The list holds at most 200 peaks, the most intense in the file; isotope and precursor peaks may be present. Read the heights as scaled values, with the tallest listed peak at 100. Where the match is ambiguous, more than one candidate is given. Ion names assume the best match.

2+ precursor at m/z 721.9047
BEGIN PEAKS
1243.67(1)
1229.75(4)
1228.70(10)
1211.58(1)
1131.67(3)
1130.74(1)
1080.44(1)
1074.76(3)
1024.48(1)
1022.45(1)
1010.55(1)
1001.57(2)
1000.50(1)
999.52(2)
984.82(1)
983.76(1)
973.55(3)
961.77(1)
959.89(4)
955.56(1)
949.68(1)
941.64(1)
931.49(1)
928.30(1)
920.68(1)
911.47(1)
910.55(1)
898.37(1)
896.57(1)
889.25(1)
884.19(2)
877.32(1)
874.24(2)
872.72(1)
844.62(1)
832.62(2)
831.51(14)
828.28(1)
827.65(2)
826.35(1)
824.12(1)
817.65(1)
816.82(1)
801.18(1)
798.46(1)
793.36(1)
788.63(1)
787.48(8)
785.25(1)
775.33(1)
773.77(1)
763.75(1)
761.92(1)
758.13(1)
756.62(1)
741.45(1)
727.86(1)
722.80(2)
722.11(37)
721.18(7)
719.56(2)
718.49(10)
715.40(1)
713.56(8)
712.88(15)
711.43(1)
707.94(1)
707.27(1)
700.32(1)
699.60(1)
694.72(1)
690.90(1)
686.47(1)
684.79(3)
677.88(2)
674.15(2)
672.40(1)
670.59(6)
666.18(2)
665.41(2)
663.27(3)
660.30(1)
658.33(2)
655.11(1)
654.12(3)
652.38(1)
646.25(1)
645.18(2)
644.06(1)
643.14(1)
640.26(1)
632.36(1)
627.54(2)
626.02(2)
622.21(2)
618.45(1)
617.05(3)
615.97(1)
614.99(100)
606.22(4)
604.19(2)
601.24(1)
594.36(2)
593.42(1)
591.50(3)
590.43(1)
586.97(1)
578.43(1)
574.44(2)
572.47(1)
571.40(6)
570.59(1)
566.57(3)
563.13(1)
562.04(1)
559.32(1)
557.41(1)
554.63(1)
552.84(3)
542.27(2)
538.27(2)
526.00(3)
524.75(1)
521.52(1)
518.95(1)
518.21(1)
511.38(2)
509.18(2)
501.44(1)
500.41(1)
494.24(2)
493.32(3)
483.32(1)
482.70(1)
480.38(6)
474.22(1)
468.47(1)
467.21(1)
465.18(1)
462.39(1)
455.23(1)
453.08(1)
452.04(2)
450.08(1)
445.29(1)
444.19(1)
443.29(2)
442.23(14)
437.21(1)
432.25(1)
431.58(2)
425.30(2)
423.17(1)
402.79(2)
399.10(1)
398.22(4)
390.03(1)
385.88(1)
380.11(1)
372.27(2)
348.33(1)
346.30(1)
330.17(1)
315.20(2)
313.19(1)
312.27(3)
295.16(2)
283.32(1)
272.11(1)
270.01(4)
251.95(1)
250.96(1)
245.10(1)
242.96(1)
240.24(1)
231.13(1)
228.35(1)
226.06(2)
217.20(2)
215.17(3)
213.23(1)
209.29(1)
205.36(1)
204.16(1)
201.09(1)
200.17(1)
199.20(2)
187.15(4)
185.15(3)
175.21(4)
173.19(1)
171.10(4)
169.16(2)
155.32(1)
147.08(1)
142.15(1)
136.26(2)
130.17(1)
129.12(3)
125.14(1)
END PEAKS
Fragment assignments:
175.21 → y1 +R
442.23 → y4 +PGI
571.40 → y5 +E
718.49 → y6 +F
831.51 → y7 +L
480.38 → y8++ +K
1074.76 → y9 +D
1131.67 → y10 +G
566.57 → y10++
1228.70 → y11 +P
614.99 → y11++
215.17 → b2 +LT
312.27 → b3 +P
187.15 → a2
712.88 → prec-H2O++
443.29 → y4 isotope
572.47 → y5 isotope
719.56 → y6 isotope
832.62 → y7 isotope
1229.75 → y11 isotope
Suggested sequence: LTPGDKLFEPGIR
Confidence: confident, 99%
Theoretical neutral mass: 1441.7929 Da | Precursor error: +1.3 ppm | Explained intensity: 41% | From protein: Helicase (KEC54_25305, A0AAX3WGI2) | Taxon: Methylorubrum extorquens | Neutral mass: 1441.795 Da

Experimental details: The material is from Methylorubrum extorquens PA1. Sample conditions: strain: PA1; material: bacterial cells. The proteins had been digested by trypsin. Fragmentation by HCD; spectra measured on Orbitrap Fusion. Fragment tolerance: 0.5 m/z.